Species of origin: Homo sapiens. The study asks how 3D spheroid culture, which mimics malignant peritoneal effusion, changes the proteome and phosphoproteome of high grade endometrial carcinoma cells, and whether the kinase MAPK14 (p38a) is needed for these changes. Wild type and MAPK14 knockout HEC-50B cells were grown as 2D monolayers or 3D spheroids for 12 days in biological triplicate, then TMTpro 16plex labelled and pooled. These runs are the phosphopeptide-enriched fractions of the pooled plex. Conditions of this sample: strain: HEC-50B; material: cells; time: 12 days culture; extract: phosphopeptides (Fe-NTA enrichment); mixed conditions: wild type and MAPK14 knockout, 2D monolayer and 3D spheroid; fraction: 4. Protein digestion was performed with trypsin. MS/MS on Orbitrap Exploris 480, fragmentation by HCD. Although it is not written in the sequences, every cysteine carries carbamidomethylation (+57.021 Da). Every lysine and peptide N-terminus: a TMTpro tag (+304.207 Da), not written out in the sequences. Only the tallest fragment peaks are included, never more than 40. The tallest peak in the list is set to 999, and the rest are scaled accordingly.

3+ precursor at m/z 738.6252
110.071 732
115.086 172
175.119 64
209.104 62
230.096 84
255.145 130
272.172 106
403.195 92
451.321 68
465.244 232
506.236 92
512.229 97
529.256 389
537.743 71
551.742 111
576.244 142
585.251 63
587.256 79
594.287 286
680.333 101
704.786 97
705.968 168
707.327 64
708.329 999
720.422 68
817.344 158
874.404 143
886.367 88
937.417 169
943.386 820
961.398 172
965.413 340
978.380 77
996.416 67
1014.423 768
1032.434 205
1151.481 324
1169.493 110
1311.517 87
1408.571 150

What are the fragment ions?
y1 +R = 175.119, y2 +P = 272.172, y4 +PC = 529.256, y6 +CQ = 817.344, b1 +C = 465.244, b2 +E = 594.287, b3 +N = 708.329, b5 +PC = 965.413, b6^2 +H = 551.742, b7^2 +A = 587.256, y2-17 = 255.145, y4-17 = 512.229, y7-98 = 886.367, y8-98 = 943.386, y9-98 = 1014.423, y10-98 = 1151.481, y10-98^2 = 576.244, y11-98 = 1311.517, y12-98 = 1408.571, y12-98^2 = 704.786, a3 = 680.333, a5 = 937.417, precursor-98^3 = 705.968, int. HA = 209.104, H immonium = 110.071

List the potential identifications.
CENPCHAGS[Phospho]CQPCPR
Probability correct: 99%
Lower-ranked matches: none

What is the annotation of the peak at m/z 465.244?
Ion b1 is the peak at m/z 465.244: the first residue (C), charge 1+.